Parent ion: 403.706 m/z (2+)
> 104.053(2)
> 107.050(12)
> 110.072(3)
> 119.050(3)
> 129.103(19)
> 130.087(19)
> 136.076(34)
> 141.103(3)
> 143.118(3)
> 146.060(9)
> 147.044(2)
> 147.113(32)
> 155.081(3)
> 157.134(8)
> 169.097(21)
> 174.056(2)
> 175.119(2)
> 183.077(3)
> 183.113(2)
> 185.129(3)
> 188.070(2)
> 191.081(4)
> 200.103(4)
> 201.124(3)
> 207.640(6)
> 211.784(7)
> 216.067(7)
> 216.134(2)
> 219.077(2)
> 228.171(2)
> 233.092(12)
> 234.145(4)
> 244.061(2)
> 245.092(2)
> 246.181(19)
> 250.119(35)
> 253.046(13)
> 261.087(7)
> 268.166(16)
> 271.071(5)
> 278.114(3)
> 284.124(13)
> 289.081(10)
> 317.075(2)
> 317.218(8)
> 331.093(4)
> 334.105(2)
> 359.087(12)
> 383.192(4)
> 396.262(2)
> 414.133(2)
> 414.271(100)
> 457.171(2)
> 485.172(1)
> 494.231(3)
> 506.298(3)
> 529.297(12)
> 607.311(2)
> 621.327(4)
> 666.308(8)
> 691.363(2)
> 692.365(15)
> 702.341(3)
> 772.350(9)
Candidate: NYDPAVK
Assignment confidence: 0.99
Formula: C36H55N9O12 | Calculated mass: 805.3970 Da | Residues whose order the peaks leave open: none
Fragment ions: 129.103 y1-H2O | 130.087 y1-NH3 | 136.076 immonium Y | 141.103 int. PA-CO | 147.113 y1 | 169.097 int. PA | 207.640 y4^2 | 228.171 y2-H2O | 246.181 y2 | 250.119 a2 | 261.087 b2-NH3 | 268.166 int. PAV | 278.114 b2 | 284.124 int. DPA | 317.218 y3 | 383.192 int. DPAV | 396.262 y4-H2O | 414.271 y4 | 529.297 y5 | 692.365 y6

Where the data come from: Sample origin: Bacillus subtilis subsp. subtilis str. 168. Experimental condition: strain: 168. Protease for the digest: trypsin. The mass spectrometer used for acquisition was Q Exactive.